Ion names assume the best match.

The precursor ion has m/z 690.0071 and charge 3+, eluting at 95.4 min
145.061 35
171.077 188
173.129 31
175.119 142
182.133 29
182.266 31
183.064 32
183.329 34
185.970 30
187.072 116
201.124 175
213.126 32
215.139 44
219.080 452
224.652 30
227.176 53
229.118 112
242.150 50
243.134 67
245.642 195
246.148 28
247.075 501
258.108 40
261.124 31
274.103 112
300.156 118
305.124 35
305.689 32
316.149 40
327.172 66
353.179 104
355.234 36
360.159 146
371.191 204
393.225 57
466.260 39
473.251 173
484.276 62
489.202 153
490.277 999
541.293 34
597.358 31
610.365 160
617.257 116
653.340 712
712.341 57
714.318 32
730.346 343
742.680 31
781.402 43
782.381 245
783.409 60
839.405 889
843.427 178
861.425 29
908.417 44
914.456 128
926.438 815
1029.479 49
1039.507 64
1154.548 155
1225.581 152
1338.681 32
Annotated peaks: y(1) (175.12); y(3) (393.23); y(4) (490.28); y(4) 2+ (245.64); y(5) (653.34); y(5) 2+ (327.17); y(6) (782.38); y(7) (839.41); y(8) (926.44); y(9) (1039.51); y(10) (1154.55); y(11) (1225.58); y(12) (1338.68); b(2) (247.08); b(3) (360.16); b(4) (489.20); b(5) (617.26); b(6) (730.35); b(7) (843.43); b(8) (914.46); b(9) (1029.48); y(4)-NH3 (473.25); y(8)-H2O (908.42); y(14)-H2O 2+ (781.40); b(6)-H2O (712.34); a(2) (219.08); int(SG) (145.06); int(LS-CO) (173.13); int(AD) (187.07); int(LS) (201.12); int(LE-CO) (215.14); int(LL) (227.18); int(DL) (229.12); int(QL) (242.15); int(LE) (243.13); int(EQ) (258.11); int(YP) (261.12); int(SGE) (274.10); int(LAD) (300.16); int(DLS) (316.15); int(LEQ-H2O) (353.18); int(QLL) (355.23); int(LEQ) (371.19); int(LEQL) (484.28)
Putative IDs:
#1 DMLEQLLADLSGEYPAFR: almost certain
Modified residues: none; Theoretical neutral mass: 2066.9983 Da; Intensity explained: 90%; Backbone bonds with an ion: 15 of 17; Source protein: TraB domain-containing protein (PSYICH_LOCUS5698, A0A9P0CMU8); Species: Psylliodes chrysocephalus; Residues whose order the peaks leave open: D1-M2, A16-F17

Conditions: Taxonomy: Psylliodes chrysocephalus. Conditions of this sample: material: whole body, adult females (pool of 4). Proteins were digested with trypsin. The measurements used Q Exactive as the mass spectrometer and HCD for fragmentation.